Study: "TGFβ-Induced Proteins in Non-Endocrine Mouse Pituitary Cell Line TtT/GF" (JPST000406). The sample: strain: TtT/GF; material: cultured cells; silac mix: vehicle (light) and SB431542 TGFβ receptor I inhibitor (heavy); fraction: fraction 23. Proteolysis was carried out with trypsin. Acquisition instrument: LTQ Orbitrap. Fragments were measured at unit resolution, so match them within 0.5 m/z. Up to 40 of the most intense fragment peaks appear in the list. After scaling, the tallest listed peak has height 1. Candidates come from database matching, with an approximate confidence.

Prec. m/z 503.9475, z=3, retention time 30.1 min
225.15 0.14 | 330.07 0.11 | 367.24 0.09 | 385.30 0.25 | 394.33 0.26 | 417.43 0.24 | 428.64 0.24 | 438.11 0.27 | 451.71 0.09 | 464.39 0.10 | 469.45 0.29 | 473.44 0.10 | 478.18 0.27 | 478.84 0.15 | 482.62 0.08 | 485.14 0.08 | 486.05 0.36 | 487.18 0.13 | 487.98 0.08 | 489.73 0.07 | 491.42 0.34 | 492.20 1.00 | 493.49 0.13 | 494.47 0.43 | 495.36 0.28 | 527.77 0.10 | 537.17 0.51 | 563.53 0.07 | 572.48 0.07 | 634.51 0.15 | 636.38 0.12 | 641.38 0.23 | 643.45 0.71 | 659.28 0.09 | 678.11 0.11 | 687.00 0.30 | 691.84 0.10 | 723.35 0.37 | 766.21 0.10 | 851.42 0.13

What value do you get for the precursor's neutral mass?
The expression (m/z − 1.00728) × 3 evaluates to 1508.821 Da.

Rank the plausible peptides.
#1 HSPSIHQSVVAVSR[+6.0201] 99%

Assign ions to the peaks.
367.24 is y3, 438.11 is y4, 537.17 is y5, 636.38 is y6, 723.35 is y7, 851.42 is y8, 494.47 is y9(2+), 643.45 is y12(2+), 687.00 is y13(2+), 225.15 is b2, 659.28 is b6, 394.33 is b7(2+), 572.48 is b11(2+), 385.30 is b7-18(2+), 428.64 is b8-18(2+), 478.18 is b9-18(2+), 527.77 is b10-18(2+), 330.07 is b6(2+) or y9(3+)

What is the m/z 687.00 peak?
The peak at m/z 687.00 is the ion y13(2+), which here means the last 13 residues (SPSIHQSVVAVSR), charge 2+.

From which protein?
Glycogen debranching enzyme (Agl, F8VPN4), residues 735 to 748.

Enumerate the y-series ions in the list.
y3, y4, y5, y6, y7, y8, y9, y12 and y13.

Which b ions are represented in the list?
b2, b6, b7 and b11.